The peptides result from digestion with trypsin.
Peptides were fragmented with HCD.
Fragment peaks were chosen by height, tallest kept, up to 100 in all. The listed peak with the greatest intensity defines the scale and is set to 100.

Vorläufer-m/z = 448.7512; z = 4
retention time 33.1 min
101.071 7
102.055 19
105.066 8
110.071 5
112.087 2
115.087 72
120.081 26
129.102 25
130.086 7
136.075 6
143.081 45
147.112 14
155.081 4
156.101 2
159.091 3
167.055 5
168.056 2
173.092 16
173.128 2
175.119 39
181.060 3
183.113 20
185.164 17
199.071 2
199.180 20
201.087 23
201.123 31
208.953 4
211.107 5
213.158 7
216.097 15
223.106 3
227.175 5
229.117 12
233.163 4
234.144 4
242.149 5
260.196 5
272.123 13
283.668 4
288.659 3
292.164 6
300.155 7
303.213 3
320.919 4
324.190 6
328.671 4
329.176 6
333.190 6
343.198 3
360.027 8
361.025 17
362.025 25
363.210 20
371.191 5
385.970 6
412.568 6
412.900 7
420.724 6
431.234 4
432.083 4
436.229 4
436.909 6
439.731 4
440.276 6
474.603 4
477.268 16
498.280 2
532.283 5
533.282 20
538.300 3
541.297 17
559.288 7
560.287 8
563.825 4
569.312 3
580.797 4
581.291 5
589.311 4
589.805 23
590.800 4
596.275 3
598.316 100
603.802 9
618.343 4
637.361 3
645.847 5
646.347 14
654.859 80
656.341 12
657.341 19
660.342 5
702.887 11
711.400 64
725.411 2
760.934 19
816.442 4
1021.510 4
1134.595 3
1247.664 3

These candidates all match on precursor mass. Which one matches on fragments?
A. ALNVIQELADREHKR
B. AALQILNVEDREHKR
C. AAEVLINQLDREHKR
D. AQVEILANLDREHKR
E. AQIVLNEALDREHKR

C (AAEVLINQLDREHKR). Ion matches (b and y): 7 for A, 8 for B, 18 for C, 9 for D and 8 for E.

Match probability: 0.99
Peak assignments:
101.07  imm(Q)
102.06  imm(E)
110.07  imm(H)
112.09  imm(R-NH3)
115.09  a2
143.08  b2
173.09  internal AE-CO
175.12  y1
185.16  internal VL-CO
199.18  internal LI-CO
201.09  internal AE
201.12  internal EV-CO
211.11  internal EV-H2O
213.16  internal VL
227.18  internal LI
229.12  internal EV
242.15  internal QL
272.12  b3
300.16  internal AEV
303.21  y2
343.20  a4
363.21  y5^2
371.19  b4
420.72  y6^2
436.91  y10^3
440.28  y3
474.60  y11^3
477.27  y7^2
541.30  y8^2
569.31  y4
589.31  y9-H2O^2
589.81  y9-NH3^2
598.32  y9^2
645.85  y10-H2O^2
646.35  y10-NH3^2
654.86  y10^2
702.89  y11-NH3^2
711.40  b7
725.41  y5
760.93  y12^2
816.44  y13-H2O^2